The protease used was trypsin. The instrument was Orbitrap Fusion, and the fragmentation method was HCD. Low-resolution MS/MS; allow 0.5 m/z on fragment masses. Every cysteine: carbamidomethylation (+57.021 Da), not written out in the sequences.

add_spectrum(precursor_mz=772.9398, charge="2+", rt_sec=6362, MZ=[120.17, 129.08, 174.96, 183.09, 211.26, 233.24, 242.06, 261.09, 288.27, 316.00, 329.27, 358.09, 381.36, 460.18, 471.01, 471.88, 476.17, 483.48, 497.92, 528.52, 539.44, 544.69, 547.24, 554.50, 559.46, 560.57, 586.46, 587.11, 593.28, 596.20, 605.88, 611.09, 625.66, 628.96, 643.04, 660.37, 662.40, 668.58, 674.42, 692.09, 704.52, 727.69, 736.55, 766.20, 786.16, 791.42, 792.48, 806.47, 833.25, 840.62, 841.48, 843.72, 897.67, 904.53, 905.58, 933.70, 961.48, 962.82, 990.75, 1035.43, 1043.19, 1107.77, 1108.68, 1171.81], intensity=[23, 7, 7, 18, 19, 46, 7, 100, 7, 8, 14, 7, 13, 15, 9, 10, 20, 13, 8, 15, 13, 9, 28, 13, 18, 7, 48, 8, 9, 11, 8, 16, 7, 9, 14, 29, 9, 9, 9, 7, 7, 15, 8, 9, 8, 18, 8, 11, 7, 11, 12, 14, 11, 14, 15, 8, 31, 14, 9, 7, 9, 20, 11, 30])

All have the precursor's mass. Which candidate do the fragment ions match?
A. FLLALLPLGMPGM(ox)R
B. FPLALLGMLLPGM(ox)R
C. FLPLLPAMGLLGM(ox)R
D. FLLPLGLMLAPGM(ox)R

The answer is D, FLLPLGLMLAPGM(ox)R. Matched b and y ion counts: 6 for A, 5 for B, 7 for C and 12 for D.

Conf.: 98%
Peak annotations: 233.24 = a2; 261.09 = b2; 476.17 = y4; 547.24 = y5; 586.46 = y11²⁺; 643.04 = y12²⁺; 660.37 = y6; 736.55 = b7-H2O; 791.42 = y7; 792.48 = y7 M+1; 904.53 = y8; 961.48 = y9